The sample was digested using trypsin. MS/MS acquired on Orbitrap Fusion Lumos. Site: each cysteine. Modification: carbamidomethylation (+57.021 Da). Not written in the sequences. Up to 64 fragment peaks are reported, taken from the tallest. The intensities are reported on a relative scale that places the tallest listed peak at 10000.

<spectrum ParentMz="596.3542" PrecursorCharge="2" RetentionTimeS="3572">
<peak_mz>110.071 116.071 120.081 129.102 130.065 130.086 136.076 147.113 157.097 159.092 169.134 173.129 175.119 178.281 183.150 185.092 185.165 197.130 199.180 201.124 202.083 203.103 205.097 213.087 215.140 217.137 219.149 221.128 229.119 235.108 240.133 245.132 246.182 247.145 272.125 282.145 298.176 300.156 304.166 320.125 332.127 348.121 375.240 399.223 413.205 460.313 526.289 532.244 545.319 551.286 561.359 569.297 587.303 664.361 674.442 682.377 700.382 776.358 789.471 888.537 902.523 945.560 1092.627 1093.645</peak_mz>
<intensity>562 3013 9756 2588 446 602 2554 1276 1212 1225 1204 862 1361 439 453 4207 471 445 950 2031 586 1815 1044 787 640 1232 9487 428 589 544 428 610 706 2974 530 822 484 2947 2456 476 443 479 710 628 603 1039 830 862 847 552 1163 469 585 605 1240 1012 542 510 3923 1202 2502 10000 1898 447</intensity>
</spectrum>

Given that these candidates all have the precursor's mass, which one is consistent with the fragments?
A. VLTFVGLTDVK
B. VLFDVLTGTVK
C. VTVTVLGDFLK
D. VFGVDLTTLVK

Chosen: D (VFGVDLTTLVK). Matched fragment ions of the b and y series: 3 for A, 3 for B, 3 for C and 11 for D.

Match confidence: near certain
Peak annotations: 945.560 y_9; 120.081 imm. F; 219.149 a_2; 185.092 internal TT-H2O; 789.471 y_7; 247.145 b_2; 129.102 y_1-H2O; 304.166 b_3; 201.124 internal DL-CO; 1092.627 y_10; 203.103 internal TT; 147.113 y_1; 674.442 y_6; 157.097 internal GV; 888.537 y_8; 561.359 y_5; 205.097 internal FG; 460.313 y_4; 246.182 y_2; 215.140 internal LT; 130.086 y_1-NH3; 229.119 internal DL; 272.125 internal GVD; 197.130 internal LT-H2O